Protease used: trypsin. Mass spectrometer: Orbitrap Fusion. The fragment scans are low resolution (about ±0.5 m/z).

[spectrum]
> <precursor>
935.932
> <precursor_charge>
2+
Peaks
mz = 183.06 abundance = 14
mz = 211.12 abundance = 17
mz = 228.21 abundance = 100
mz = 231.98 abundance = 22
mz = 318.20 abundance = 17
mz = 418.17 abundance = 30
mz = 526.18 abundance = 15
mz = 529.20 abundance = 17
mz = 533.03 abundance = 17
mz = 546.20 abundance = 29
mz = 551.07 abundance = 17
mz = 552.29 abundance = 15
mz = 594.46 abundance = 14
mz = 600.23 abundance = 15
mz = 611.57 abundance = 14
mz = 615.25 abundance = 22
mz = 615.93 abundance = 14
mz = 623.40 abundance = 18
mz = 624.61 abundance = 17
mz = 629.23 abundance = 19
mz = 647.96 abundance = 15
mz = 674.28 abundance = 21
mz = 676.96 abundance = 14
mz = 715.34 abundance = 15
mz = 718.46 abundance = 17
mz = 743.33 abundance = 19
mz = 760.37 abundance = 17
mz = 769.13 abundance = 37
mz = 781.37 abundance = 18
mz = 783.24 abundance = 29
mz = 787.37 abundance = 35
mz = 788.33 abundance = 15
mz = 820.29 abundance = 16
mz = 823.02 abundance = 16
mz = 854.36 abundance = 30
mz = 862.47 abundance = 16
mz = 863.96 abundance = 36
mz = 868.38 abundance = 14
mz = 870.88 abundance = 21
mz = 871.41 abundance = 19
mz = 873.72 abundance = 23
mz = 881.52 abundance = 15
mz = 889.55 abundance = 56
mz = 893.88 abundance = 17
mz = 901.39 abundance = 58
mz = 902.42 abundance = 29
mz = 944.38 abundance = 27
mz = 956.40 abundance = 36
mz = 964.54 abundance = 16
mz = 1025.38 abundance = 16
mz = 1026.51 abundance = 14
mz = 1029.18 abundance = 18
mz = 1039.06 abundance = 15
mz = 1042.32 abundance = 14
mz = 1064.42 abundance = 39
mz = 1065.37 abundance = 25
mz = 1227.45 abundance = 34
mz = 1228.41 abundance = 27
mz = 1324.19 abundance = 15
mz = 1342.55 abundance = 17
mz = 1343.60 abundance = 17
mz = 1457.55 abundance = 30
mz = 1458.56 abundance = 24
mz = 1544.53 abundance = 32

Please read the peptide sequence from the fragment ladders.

Since the precursor at m/z 935.932 has charge 2+, its neutral mass is 1869.849 Da.

y ions read from the C-terminal end; the starting point is water plus a proton (19.018):
y2 231.98: +212.96 = perhaps G + R, or N + V (order unknown)
y? 418.17: +186.19 = perhaps W, or A + D, or E + G, or S + V (order unknown)
y? 546.20: +128.03 = K/Q
y? 674.28: +128.08 = K/Q
y? 787.37: +113.09 = L/I
y? 901.39: +114.02 = N
y? 1064.42: +163.03 = Y
y? 1227.45: +163.03 = Y
y? 1342.55: +115.10 = D
y? 1457.55: +115.00 = D
y? 1544.53: +86.98 = S
Spacing between the final y ion and MH+: 326.33 = a mass that would fit Y + Y

b ions read from the N-terminal end; the starting point is a proton (1.007):
b2 228.21: +227.20 = perhaps A + R, or K/Q + V, or L/I + N (order unknown)
b? 529.20: +300.99 = perhaps D + W (order unknown)

Joining the ladders at b 228.21 and y 1544.53: 99.12 = V

These singly charged ions give only part of the sequence: (227.20 Da)VSDDYYNL(K/Q)(K/Q)(186.19 Da)(212.96 Da). Each L may be isoleucine.

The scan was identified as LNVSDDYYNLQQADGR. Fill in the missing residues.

Gap 227.20 -> LN (227.127)
Gap 186.19 -> AD (186.064)
Gap 212.96 -> GR (213.123)
The whole peptide comes to 1869.849 Da, against 1869.849 measured.

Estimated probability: 0.99
Assigned peaks:
228.21  b2
901.39  y8
1064.42  y9
787.37  y7
1227.45  y10
1544.53  y13
418.17  y4
1457.55  y12
902.42  y8 iso1
546.20  y5
1228.41  y10 iso1
1065.37  y9 iso1
1458.56  y12 iso1
231.98  y2
674.28  y6
1343.60  y11 iso1
211.12  b2-NH3
529.20  b5
1342.55  y11
788.33  y7 iso1